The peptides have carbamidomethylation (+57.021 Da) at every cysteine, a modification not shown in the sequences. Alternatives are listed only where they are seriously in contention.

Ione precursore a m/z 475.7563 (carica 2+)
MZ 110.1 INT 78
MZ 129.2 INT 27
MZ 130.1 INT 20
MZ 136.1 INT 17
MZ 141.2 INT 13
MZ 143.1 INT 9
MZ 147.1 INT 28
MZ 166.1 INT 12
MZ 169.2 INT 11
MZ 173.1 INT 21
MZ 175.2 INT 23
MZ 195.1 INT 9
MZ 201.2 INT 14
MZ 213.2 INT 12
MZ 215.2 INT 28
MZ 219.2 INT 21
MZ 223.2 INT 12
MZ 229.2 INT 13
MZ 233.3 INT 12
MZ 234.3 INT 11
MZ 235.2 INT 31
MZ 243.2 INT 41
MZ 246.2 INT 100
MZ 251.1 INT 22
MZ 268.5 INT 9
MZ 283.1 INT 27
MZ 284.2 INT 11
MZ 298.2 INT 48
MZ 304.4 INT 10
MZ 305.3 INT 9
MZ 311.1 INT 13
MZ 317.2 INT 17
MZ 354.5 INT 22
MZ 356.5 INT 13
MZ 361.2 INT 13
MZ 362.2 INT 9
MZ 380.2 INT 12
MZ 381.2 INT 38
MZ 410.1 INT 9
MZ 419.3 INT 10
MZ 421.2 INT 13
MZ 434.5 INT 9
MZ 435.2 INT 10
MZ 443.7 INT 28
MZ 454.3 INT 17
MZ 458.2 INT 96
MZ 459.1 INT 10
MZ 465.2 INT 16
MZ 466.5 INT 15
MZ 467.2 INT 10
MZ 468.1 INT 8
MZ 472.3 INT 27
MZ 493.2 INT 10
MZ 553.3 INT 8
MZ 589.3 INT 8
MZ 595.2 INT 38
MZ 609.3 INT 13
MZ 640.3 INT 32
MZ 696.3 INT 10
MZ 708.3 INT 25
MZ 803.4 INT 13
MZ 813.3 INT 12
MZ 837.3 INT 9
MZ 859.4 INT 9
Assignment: LEIHPDAR
Match confidence: secure
Modified residues: none; Bonds covered: 7 of 7; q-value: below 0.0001; Precursor neutral mass: 949.498 Da
Fragment ions: 110.1 imm(H), 175.2 y1, 215.2 a2, 229.2 y2-NH3, 243.2 b2, 246.2 y2, 298.2 y5^2, 361.2 y3, 419.3 y7^2, 458.2 y4, 459.1 y4 isotope, 493.2 b4, 595.2 y5, 708.3 y6, 837.3 y7

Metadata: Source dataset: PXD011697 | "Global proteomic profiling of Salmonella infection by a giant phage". Derived from Salmonella phage SPN3US. The protease used was trypsin. Run on Orbitrap Fusion Lumos. Fragment tolerance: 0.5 m/z.